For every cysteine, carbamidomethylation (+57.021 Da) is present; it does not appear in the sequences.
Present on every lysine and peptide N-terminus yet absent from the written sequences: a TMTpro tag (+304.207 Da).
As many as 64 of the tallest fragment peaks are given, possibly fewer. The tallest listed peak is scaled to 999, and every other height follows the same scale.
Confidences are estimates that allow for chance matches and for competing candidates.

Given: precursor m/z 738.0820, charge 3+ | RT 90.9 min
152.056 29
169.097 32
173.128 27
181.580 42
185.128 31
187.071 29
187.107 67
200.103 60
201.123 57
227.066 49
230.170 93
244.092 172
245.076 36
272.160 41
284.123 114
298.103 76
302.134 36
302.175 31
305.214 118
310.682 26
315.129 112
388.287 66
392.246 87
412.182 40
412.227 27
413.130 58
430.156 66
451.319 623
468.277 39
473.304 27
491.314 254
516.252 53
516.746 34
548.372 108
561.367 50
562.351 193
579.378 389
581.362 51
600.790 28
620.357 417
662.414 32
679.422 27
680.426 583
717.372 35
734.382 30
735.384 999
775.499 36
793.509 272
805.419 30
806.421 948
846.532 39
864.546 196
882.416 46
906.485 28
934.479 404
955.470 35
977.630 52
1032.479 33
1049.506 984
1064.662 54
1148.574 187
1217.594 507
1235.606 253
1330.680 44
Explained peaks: 451.319 y1 +K, 579.378 y2 +Q, 680.426 y3 +T, 793.509 y4 +L, 864.546 y5 +A, 977.630 y6 +L, 1064.662 y7 +S, 392.246 b1 +S, 491.314 b2 +V, 620.357 b3 +E, 735.384 b4 +D, 806.421 b5 +A, 934.479 b6 +Q, 1049.506 b7 +D, 1148.574 b8 +V, 1235.606 b9 +S, 561.367 y2-H2O, 562.351 y2-NH3, 662.414 y3-H2O, 775.499 y4-H2O, 846.532 y5-H2O, 473.304 b2-H2O, 717.372 b4-H2O, 1032.479 b7-NH3, 1217.594 b9-H2O, 1330.680 b10-H2O, 906.485 a6, 169.097 VS-H2O internal, 173.128 SL-CO internal, 185.128 LA internal, 187.071 DA internal, 187.107 VS internal, 200.103 AQ internal, 201.123 SL internal, 227.066 ED-H2O internal, 244.092 QD internal, 245.076 ED internal, 272.160 SLA internal, 284.123 DVS-H2O internal, 302.134 DVS internal, 315.129 DAQ internal, 430.156 DAQD internal, 305.214 cleaved tag
Candidate: SVEDAQDVSLALTQK
How sure: confident
Error: -0.1 ppm; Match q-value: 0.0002; Taxon: Mus musculus; Stretches of unproven order: none

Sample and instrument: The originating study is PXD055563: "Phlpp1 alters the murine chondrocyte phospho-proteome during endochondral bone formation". The sample was sourced from Mus musculus. Sample details: material: chondrocytes; extract: phosphopeptide enriched (Fe-NTA); fraction: 11. The protease here was trypsin. Tandem mass spectra were obtained on Orbitrap Fusion Lumos.